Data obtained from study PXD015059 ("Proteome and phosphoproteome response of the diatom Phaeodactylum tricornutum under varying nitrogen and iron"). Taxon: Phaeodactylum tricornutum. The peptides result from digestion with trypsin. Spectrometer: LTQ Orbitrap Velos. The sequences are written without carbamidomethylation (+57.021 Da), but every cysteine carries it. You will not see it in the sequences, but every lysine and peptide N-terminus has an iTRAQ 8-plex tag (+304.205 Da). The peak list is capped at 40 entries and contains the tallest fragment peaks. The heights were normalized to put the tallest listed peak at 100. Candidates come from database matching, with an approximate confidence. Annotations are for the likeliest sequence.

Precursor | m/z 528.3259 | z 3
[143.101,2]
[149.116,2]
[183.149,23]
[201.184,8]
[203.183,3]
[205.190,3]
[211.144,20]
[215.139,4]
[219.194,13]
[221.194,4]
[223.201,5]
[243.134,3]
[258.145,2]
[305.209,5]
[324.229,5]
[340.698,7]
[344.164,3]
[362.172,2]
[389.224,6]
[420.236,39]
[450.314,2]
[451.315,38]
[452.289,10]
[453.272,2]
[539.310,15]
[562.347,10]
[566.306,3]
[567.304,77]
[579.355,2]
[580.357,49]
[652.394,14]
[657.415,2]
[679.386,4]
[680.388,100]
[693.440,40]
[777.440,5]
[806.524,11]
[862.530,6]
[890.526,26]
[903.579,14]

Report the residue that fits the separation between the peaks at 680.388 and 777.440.
Observed difference: 97.052. Matching residue: proline (P). Residue mass: 97.053.

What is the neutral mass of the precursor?
1581.956 Da [(m/z − 1.00728) × 3].

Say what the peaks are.
451.315 is y1, 580.357 is y2, 693.440 is y3, 806.524 is y4, 903.579 is y5, 452.289 is y5^2, 420.236 is b1, 567.304 is b2, 680.388 is b3, 777.440 is b4, 890.526 is b5, 562.347 is y2-18, 539.310 is a2, 652.394 is a3, 862.530 is a5, 183.149 is LP-28 internal, 211.144 is LP internal, 215.139 is LE-28 internal, 243.134 is LE internal, 324.229 is LPL internal, 305.209 is whole tag

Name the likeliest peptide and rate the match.
DFLPLLEK (0.99)